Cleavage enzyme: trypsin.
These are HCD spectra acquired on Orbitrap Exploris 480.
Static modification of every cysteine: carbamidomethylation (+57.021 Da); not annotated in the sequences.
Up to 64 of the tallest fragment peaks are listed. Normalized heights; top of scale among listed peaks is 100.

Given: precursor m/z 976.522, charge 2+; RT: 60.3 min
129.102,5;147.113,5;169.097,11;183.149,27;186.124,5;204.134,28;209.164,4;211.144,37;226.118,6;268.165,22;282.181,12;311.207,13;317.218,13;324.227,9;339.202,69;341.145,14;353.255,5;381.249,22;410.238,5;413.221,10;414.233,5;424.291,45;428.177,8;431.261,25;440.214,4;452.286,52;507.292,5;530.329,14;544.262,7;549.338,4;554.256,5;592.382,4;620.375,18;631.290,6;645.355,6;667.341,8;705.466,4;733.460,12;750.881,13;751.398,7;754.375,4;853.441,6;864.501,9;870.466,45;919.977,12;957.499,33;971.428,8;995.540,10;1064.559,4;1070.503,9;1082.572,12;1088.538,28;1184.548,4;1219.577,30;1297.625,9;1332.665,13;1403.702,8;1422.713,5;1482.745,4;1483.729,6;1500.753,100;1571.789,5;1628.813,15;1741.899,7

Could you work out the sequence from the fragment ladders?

For precursor m/z 976.522 and charge 2+: neutral mass 1951.029 Da.

y series, read from the C-terminus, starting from water plus a proton (19.018):
y1 147.113: +128.095 = K
y2 204.134: +57.021 = G
y3 317.218: +113.084 = L/I
y4 431.261: +114.043 = N
y5 530.329: +99.068 = V
y6 645.355: +115.026 = D
y8 870.466: +225.111 = a gap, perhaps P + Q
y9 957.499: +87.033 = S
y10 1088.538: +131.039 = M
y11 1219.577: +131.039 = M
y12 1332.665: +113.088 = L/I
y13 1403.702: +71.037 = A
y14 1500.753: +97.051 = P
y15 1571.789: +71.036 = A
y16 1628.813: +57.024 = G
y17 1741.899: +113.086 = L/I
Final y -> MH+: 210.14 = a gap, perhaps L/I + P

b ladder, starting at 1.007 for a proton, read from the N-terminus:
b2 211.144: +210.137 = a gap, perhaps L/I + P
b3 324.227: +113.083 = L/I
b4 381.249: +57.022 = G
b5 452.286: +71.037 = A
b6 549.338: +97.052 = P
b7 620.375: +71.037 = A
b8 733.460: +113.085 = L/I
b9 864.501: +131.041 = M
b10 995.540: +131.039 = M
b11 1082.572: +87.032 = S
b? 1422.713: +340.141 = a gap that this step does not resolve

Together the steps give <gap 210.137>LGAPALMMS<gap 225.111>DVNLGK, with each open stretch written as its mass. Any L could be I.

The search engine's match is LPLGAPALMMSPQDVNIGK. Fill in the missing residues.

- LP: calculated 210.137, observed 210.137
- PQ: calculated 225.111, observed 225.111
Calculated mass 1951.027 Da; observed 1951.029 Da.

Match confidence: very strong, 99%
Annotated peaks: 147.11 = y1 | 204.13 = y2 | 317.22 = y3 | 431.26 = y4 | 530.33 = y5 | 645.36 = y6 | 870.47 = y8 | 957.50 = y9 | 1088.54 = y10 | 1219.58 = y11 | 1332.67 = y12 | 1403.70 = y13 | 1500.75 = y14 | 750.88 = y14++ | 1571.79 = y15 | 1628.81 = y16 | 1741.90 = y17 | 919.98 = y18++ | 211.14 = b2 | 324.23 = b3 | 381.25 = b4 | 452.29 = b5 | 549.34 = b6 | 620.38 = b7 | 733.46 = b8 | 864.50 = b9 | 995.54 = b10 | 1082.57 = b11 | 1422.71 = b14 | 129.10 = y1-H2O | 186.12 = y2-H2O | 414.23 = y4-NH3 | 853.44 = y8-NH3 | 1482.75 = y14-H2O | 1483.73 = y14-NH3 | 1064.56 = b11-H2O | 183.15 = a2 | 353.26 = a4 | 424.29 = a5 | 592.38 = a7 | 705.47 = a8 | 169.10 = internal-AP | 226.12 = internal-PQ | 268.17 = internal-PLG | 282.18 = internal-PAL | 339.20 = internal-PLGA | 341.15 = internal-PQD | 413.22 = internal-PALM | 428.18 = internal-SPQD | 440.21 = internal-PQDV | 507.29 = internal-PLGAPA | 544.26 = internal-PALMM | 554.26 = internal-PQDVN | 631.29 = internal-PALMMS | 667.34 = internal-PQDVNI